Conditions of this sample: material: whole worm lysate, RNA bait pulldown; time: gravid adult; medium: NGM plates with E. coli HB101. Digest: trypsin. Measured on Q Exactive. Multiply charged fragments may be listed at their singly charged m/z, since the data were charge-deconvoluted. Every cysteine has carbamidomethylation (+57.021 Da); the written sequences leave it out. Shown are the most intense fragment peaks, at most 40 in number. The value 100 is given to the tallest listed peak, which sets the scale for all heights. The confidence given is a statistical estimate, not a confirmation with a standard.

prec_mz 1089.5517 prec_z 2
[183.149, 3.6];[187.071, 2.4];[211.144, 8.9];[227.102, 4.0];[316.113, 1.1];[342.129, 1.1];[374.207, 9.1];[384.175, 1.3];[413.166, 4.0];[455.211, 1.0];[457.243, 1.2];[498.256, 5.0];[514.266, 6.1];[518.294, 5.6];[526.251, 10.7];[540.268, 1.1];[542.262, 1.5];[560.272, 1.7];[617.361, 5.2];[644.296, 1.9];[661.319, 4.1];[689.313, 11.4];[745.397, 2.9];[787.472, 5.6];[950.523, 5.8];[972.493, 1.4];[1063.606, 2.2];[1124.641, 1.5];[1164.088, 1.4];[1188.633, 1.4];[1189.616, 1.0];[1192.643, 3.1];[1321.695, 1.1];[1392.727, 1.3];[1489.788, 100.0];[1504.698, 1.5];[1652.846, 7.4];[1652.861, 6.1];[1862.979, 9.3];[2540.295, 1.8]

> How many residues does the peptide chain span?
Peptide length = 20 residues.

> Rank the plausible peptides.
ADEPLYPAEEIYGIVGSNLK
ID confidence: 0.99

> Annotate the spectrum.
1489.79 [y_14], 689.31 [b_6], 526.25 [b_5], 1862.98 [y_17], 374.21 [int(PLY)], 211.14 [int(PL)], 1652.85 [y_15], 950.52 [y_9], 787.47 [y_8], 518.29 [y_5], 617.36 [y_6], 498.26 [a_5], 661.32 [a_6], 413.17 [b_4], 227.10 [int(EP)], 183.15 [int(PL-CO)], 1192.64 [y_11], 745.40 [y_14++], 187.07 [b_2], 1063.61 [y_10], 1392.73 [y_13], 316.11 [b_3], 540.27 [int(PAEEI)], 342.13 [int(DEP)], 1321.70 [y_12], 455.21 [int(DEPL)]

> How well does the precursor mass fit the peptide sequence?
Calculated m/z 1089.5519 implies an error of -0.2 ppm.